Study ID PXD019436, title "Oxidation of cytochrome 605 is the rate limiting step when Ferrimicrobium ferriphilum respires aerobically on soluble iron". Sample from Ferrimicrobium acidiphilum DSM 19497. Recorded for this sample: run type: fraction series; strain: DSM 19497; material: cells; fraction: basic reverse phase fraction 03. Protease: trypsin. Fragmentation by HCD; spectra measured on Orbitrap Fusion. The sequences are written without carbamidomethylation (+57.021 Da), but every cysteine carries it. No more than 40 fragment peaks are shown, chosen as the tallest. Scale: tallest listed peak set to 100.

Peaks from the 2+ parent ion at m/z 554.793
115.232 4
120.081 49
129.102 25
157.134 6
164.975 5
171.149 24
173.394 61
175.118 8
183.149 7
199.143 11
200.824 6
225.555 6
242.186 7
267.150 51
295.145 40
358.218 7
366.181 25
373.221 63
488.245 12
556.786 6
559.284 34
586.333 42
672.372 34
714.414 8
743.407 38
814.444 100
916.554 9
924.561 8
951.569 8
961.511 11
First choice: FFAALADPTR (confidence 0.99)
Modifications: none; Formula: C52H77N13O14; Calculated monoisotopic mass: 1107.5713 Da; Matched intensity: 65%; Organism: Ferrimicrobium acidiphilum; Neutral mass: 1107.571 Da
Fragment ions:
120.081 immonium F
175.118 y(1)
267.150 a(2)
295.145 b(2)
366.181 b(3)
373.221 y(3)
488.245 y(4)
559.284 y(5)
672.372 y(6)
743.407 y(7)
814.444 y(8)
961.511 y(9)